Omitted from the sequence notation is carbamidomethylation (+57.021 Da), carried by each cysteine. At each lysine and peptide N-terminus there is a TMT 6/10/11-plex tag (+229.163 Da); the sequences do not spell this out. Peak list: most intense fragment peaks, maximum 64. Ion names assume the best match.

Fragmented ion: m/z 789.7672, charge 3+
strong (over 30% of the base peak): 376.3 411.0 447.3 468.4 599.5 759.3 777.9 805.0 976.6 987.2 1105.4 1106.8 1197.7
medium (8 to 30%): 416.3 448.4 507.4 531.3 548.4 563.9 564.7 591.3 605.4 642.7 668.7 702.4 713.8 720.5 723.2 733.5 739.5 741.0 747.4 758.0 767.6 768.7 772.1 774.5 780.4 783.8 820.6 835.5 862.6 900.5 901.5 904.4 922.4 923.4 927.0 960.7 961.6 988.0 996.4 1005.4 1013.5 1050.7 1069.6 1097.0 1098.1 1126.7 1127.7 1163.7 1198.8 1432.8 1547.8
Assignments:
| m/z | ion |
|---|---|
| 376.3 | y1 |
| 733.5 | y2 |
| 820.6 | y3 |
| 411.0 | y3(2+) |
| 468.4 | y4(2+) |
| 1050.7 | y5 |
| 1163.7 | y6 |
| 739.5 | y9(2+) |
| 805.0 | y10(2+) |
| 862.6 | y11(2+) |
| 927.0 | y12(2+) |
| 976.6 | y13(2+) |
| 416.3 | b1 |
| 759.3 | b4 |
| 1105.4 | b7 |
| 1432.8 | b10 |
| 1547.8 | b11 |
| 774.5 | b11(2+) |
Proposed peptides:
1. WVEDMNTVLDDSKK: almost certain, 99%
Molecular formula: C96[13C]12H174N21[15N]3O32S
Error: +1.6 ppm
Intensity explained: 33%
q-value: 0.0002
Taxon: Paratrimastix pyriformis

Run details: Derived from Paratrimastix pyriformis. The sample: material: cells; tmt channels: differential centrifugation subcellular fractions (LOPIT). The proteins underwent trypsin digestion. The peptide ions were fragmented by CID; the mass spectrometer was Orbitrap Fusion. MS2 resolution: low (0.5 m/z tolerance).